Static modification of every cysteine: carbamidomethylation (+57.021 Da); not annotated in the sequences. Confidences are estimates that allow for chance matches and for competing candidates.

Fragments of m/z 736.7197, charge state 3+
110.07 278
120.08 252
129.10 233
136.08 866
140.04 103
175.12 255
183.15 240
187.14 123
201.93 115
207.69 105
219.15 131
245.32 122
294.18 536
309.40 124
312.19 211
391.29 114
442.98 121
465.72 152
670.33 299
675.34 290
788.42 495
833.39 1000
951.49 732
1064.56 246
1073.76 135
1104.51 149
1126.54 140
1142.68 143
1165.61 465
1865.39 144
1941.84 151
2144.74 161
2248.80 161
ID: HSQFIGYPITLYLEK(gg)ER
Estimated confidence: 70%
Other candidates: HSQFLGYPITLYLEK(gg)ER [25%]
These differ only by I and L, which have the same mass.
Precursor neutral mass: 2207.137 Da
Peak labels (first sequence): 833.39 b7+, 136.08 immonium Y, 951.49 y6+, 294.18 internal PIT-H2O, 788.42 y5+, 1165.61 y8+, 670.33 b6+, 675.34 y4+, 110.07 immonium H, 175.12 y1+, 120.08 immonium F, 1064.56 y7+, 312.19 internal PIT, 465.72 b8++, 1126.54 b10-H2O+

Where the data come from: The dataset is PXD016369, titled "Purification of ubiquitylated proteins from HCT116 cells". Sample source (organism): Homo sapiens. Conditions of this sample: strain: HCT116; material: cells; health: colon carcinoma; treatment: untreated; dose: 0 M; time: 0 min; extract: di-Gly peptide enrichment of TUBE-captured ubiquitylated proteins. Proteins were digested with trypsin. Spectrometer: Q Exactive.